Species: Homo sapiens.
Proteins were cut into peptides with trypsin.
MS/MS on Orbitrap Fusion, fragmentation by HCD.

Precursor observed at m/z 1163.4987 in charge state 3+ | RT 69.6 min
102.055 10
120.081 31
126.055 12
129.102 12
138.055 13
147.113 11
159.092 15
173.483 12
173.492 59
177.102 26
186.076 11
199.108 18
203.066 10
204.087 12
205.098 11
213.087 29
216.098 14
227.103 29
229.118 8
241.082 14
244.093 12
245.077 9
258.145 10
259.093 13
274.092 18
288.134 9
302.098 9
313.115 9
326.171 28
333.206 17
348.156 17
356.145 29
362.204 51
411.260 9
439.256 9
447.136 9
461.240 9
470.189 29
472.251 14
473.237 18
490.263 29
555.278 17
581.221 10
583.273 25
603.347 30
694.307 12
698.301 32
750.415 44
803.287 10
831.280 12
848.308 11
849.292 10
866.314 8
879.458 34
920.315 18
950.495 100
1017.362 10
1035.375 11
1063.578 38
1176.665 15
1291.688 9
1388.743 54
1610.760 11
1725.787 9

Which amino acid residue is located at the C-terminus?
Lysine (K)

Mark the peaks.
147.11,y1 +K
362.20,y3 +SQ
490.26,y4 +Q
603.35,y5 +L
750.42,y6 +F
879.46,y7 +E
950.50,y8 +A
1063.58,y9 +I
1176.67,y10 +L
1291.69,y11 +D
1388.74,y12 +P
1610.76,y13 +C(cys)
1725.79,y14 +D
205.10,b2 +GF
866.31,b8
129.10,y1-H2O
258.15,y2-NH3
472.25,y4-H2O
473.24,y4-NH3
848.31,b8-H2O
849.29,b8-NH3
1035.38,b9-NH3
177.10,a2
199.11,int EP-CO
203.07,int SD
213.09,int PD
216.10,int NT
227.10,int EP
229.12,int LD
241.08,int EE-H2O
244.09,int EN
245.08,int DE
259.09,int EE
288.13,int TW
326.17,int PDL
348.16,int AEF
356.15,int EPE
439.26,int PDLI
447.14,int SDED
461.24,int IAEF
470.19,int PEEN
583.27,int PEENL
698.30,int PEENLD
102.06,imm. E
120.08,imm. F
159.09,imm. W

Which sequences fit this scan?
GFSDEDNTWEPEENLDC(cys)PDLIAEFLQSQK
Confidence: fairly confident
Alternatives: n/a

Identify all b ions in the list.
b2 and b8.

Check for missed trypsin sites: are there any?
There are none.

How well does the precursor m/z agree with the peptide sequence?
The error is +1.0 ppm relative to the theoretical m/z of 1163.4975.